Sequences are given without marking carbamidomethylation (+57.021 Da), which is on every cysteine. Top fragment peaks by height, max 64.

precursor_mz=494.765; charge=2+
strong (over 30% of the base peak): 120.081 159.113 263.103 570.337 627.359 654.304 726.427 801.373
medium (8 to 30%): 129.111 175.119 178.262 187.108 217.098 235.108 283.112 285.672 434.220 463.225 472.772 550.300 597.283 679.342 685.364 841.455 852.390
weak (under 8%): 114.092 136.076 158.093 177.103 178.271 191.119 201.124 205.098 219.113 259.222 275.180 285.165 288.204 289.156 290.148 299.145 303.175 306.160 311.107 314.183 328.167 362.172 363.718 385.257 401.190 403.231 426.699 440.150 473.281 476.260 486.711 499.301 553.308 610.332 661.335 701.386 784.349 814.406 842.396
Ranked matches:
- FDVGPGQLR [high]
Elemental formula: C44H69N13O13 | Explained intensity: 43% | Bonds covered: 7 of 8 | Species: Rhizobium etli | Measured neutral mass: 987.515 Da
Interpreted peaks:
120.081  immonium F
158.093  y1-NH3
175.119  y1
235.108  a2
263.103  b2
285.672  y5++
288.204  y2
314.183  y6++
362.172  b3
363.718  y7++
473.281  y4
553.308  y5-NH3
570.337  y5
610.332  y6-NH3
627.359  y6
726.427  y7
814.406  b8
841.455  y8
Probably co-isolated: SVFGYQMR (2+), giving b2 187.108, y2 306.160, y3 434.220, y4 597.283, y5 654.304, y6 801.373

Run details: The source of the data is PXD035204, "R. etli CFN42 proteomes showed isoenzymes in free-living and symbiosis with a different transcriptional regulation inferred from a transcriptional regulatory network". Biological source: Rhizobium etli CFN 42. Recorded for this sample: strain: CFN42; material: free-living cells; setting: free-living culture; time: 6 h growth; medium: minimal medium with ammonium chloride and succinate. Protease for the digest: trypsin. Note that the data were acquired on LTQ with HCD fragmentation.